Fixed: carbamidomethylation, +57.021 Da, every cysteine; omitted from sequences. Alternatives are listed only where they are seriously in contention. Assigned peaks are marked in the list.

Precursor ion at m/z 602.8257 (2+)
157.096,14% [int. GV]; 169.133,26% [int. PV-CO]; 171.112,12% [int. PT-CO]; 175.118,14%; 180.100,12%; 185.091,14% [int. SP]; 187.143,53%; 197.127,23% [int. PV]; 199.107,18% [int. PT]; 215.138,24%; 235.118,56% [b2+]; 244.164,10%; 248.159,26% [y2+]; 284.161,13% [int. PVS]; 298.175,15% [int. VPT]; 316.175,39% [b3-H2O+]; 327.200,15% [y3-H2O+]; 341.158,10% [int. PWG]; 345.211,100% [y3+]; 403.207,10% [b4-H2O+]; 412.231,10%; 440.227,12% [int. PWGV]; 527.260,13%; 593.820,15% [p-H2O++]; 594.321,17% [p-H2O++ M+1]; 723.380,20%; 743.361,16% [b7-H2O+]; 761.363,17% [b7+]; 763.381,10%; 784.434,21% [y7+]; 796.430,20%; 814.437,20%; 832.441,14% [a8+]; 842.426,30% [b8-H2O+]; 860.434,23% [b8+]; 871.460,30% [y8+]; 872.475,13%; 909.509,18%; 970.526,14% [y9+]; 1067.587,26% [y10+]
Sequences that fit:
* HPVSPWGVPTK [confident]
Calculated mass: 1203.6400 Da | Backbone bonds with an ion: 7 of 10 | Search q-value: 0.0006 | Neutral mass: 1203.637 Da | Order not shown by the fragments: P5-G7, T10-K11

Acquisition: The digesting enzyme was trypsin. The mass spectrometer used for acquisition was Q Exactive.